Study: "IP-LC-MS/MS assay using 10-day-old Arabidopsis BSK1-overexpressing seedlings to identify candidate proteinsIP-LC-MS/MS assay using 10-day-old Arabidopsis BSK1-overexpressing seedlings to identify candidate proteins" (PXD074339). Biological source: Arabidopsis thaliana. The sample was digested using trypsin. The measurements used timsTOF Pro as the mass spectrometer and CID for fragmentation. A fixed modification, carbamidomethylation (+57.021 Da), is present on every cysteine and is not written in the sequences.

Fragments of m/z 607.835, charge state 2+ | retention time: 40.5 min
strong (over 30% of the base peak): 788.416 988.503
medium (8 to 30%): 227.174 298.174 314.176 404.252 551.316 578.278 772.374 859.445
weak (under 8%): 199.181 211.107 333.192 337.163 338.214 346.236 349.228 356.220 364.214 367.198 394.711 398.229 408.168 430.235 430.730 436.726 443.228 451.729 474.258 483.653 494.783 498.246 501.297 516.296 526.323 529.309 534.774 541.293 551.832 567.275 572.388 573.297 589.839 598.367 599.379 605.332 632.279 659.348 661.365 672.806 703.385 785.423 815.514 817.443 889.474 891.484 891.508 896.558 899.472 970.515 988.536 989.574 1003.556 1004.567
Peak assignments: y3 +TGR 333.192 | y5 +NM 578.278 | y7 +PL 788.416 | y7^2 394.711 | y8 +A 859.445 | y8^2 430.235 | y9 +E 988.503 | b2 +LL 227.174 | b3 +E 356.220 | b3-18 338.214 | a2 199.181 | internal LEA 314.176
Call: LLEAPLNMTGR
Confidence: near certain
Mods: none; Elemental formula: C52H91N15O16S; Calculated monoisotopic mass: 1213.6489 Da; Explained intensity: 49%; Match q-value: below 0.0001; Observed mass: 1213.655 Da; Residues whose order the peaks leave open: P5-L6, N7-M8, T9-R11